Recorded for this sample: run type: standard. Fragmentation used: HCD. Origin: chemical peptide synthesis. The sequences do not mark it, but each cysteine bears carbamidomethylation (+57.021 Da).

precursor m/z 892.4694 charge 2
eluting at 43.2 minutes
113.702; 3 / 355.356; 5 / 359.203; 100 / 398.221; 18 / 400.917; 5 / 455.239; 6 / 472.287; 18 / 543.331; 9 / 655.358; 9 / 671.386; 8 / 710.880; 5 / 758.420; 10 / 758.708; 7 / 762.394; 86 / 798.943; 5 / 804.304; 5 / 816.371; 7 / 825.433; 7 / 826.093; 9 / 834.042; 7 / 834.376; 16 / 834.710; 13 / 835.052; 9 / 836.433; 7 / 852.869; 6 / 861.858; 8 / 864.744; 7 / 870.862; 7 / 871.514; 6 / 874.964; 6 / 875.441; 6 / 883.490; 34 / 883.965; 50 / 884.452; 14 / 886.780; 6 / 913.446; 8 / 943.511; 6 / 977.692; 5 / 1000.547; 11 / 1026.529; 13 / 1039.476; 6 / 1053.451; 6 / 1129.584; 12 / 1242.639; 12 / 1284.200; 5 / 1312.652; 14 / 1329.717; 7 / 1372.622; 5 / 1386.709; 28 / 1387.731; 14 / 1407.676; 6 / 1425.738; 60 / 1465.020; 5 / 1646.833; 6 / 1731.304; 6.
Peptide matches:
1. LFHGSLEELSQALPSR [high]
PTMs: none
Chemical formula: C79H126N22O25
Matched intensity: 62%
Bonds covered: 11 of 15
Observed mass: 1782.924 Da
Residues whose order the peaks leave open: L1-F2, S5-L6, P14-R16
Fragment ions:
m/z 359.203: y3 +PSR
m/z 472.287: y4 +L
m/z 543.331: y5 +A
m/z 671.386: y6 +Q
m/z 758.420: y7 +S
m/z 871.514: y8 +L
m/z 1000.547: y9 +E
m/z 1129.584: y10 +E
m/z 1329.717: y12 +SL
m/z 1386.709: y13 +G
m/z 762.394: y14 2+ +H
m/z 398.221: b3 +LFH
m/z 455.239: b4 +G
m/z 655.358: b6 +SL
m/z 913.446: b8 +EE
m/z 1026.529: b9 +L
m/z 1312.652: b12 +SQA
m/z 1425.738: b13 +L
m/z 883.965: prec-NH3 2+